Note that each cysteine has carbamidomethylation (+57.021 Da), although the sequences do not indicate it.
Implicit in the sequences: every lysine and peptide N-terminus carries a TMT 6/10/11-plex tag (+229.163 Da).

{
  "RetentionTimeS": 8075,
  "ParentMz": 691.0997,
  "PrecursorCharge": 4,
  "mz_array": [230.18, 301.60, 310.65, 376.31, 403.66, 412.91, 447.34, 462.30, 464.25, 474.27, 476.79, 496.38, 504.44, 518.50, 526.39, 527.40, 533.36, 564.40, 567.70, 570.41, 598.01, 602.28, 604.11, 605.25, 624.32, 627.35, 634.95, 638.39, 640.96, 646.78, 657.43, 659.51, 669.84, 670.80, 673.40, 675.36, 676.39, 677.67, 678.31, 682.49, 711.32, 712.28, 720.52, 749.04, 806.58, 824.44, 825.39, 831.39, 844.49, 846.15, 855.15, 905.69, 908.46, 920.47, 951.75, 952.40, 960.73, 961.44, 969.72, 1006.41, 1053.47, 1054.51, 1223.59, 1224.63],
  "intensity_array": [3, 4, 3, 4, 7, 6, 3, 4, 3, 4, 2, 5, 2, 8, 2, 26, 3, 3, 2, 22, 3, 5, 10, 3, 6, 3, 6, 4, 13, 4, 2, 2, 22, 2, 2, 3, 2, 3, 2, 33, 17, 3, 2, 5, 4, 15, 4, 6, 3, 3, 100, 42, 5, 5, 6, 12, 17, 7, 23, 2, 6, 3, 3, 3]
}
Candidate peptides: {"SFCSLQTPDGVHCLVGFTLTHR": "near certain, 99%"}
Mods: only the fixed ones; Precursor mass error: +0.7 ppm; Backbone bonds with an ion: 11 of 21; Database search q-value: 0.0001; Order taken from the database: S1-F2, S4-L5, P8-D9, V11-H12, C13-V15, G16-F17, L19-R22
Marked peaks:
ion	m/z
y15++	855.15
y16++	905.69
b7++	527.40
y17++	969.72
y15+++	570.41
b4+ or b11++	711.32
b5+	824.44
y17-H2O+++ or y17-NH3+++	640.96
b6+	952.40
y16+++	604.11
b7+	1053.47
b3+	624.32
y7+	831.39
y13++	749.04
y10++	602.28
b5+ 13C	825.39
b2+	464.25
y5+	627.35
b7+ 13C	1054.51
y4+	526.39
y12++	720.52

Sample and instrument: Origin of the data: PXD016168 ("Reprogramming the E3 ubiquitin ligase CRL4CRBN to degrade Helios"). Organism of origin: Homo sapiens. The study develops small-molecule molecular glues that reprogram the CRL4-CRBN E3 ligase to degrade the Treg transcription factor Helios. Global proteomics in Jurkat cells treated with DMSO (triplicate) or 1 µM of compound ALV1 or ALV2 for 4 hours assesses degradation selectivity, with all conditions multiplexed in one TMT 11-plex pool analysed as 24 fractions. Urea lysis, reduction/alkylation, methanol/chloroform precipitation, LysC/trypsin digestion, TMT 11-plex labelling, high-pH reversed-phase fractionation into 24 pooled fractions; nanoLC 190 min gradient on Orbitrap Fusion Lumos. Conditions of this sample: run type: fraction series; strain: Jurkat; material: cells; health: T-cell acute lymphoblastic leukemia cell line; time: 4 hours; tmt channels: vehicle (DMSO) x3, ALV1 1 µM, ALV2 1 µM; fraction: 3. Proteolysis: trypsin. Instrument and fragmentation method: Orbitrap Fusion Lumos, CID. Low-resolution MS/MS; allow 0.5 m/z on fragment masses.